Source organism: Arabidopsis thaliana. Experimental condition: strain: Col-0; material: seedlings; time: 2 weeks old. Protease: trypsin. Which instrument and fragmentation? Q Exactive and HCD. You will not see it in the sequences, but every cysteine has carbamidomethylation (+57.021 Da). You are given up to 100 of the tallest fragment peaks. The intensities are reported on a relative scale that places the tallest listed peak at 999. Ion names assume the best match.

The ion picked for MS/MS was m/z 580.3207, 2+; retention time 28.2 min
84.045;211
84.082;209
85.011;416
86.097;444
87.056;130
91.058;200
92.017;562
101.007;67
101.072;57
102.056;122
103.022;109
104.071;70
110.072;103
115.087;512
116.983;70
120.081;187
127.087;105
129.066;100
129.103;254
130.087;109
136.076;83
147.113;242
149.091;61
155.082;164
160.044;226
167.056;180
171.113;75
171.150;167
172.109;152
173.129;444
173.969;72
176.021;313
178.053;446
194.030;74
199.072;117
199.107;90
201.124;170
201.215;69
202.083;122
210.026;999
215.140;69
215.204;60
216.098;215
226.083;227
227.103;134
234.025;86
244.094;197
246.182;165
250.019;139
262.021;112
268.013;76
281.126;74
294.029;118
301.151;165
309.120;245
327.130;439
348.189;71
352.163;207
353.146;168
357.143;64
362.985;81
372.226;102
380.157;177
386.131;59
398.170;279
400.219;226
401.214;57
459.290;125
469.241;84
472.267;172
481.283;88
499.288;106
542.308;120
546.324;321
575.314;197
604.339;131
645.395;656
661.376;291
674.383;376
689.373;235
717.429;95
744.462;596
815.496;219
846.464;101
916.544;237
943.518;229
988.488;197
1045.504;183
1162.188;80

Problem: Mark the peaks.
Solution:
ion	m/z
immonium E-H2O	84.045
immonium K-NH3	84.082
immonium N	87.056
a1	102.056
y1-H2O	129.103
y1-NH3	130.087
y1	147.113
a2	216.098
b2-H2O	226.083
b2	244.094
y2	246.182
internal-VSN	301.151
b3-H2O	327.130
b4-H2O	398.170
internal-VVSN	400.219
y4	459.290
y5	546.324
y6	645.395
y7	744.462
y8	815.496
y9	916.544

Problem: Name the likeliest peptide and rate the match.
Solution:
#1 ENTAVVSNVVK - confident

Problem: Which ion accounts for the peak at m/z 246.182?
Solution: You are looking at y2 at m/z 246.182, which corresponds to the last 2 residues (VK), charge 1+.

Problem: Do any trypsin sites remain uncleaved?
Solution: None.

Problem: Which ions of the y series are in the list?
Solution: y1, y2, y4, y5, y6, y7, y8 and y9.